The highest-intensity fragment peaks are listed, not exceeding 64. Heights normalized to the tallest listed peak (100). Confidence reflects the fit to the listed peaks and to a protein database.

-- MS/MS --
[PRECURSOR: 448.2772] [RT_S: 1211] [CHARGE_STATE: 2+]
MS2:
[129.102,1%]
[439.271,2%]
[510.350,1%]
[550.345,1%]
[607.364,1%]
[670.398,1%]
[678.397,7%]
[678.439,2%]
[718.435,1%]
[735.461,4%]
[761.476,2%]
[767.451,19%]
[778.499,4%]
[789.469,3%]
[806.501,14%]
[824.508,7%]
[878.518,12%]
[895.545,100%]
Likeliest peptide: KPRKPAGAA (very high, 99%)
Monoisotopic mass: 894.5399 Da
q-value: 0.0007
Protein: Histone H1.3 (H1-3, P16402)
Position in protein: 128-136
Organism: Homo sapiens
Measured neutral mass: 894.540 Da
Stretches of unproven order: R3-K4, P5-A6
Peak labels:
prec: 895.545
y(8): 767.451
b(8): 806.501
a(8): 778.499
b(7): 735.461
b(8)-NH3: 789.469
b(6): 678.439
prec-H2O++: 439.271
internal PRKPAG: 607.364
b(4): 510.350
b(7)-NH3: 718.435
internal PRKPA: 550.345
y(7): 670.398

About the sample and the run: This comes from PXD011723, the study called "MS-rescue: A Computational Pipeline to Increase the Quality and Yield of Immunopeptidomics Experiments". This sample is of Homo sapiens origin. Conditions of this sample: strain: Jurkat; material: cells; health: T-cell acute lymphoblastic leukemia; treatment: lysis with sodium deoxycholate; dose: 0.25% (w/v); extract: HLA class I immunoprecipitation (W6/32); fraction: pooled even fractions. Protease digestion: not performed. Instrument: Orbitrap Fusion Lumos.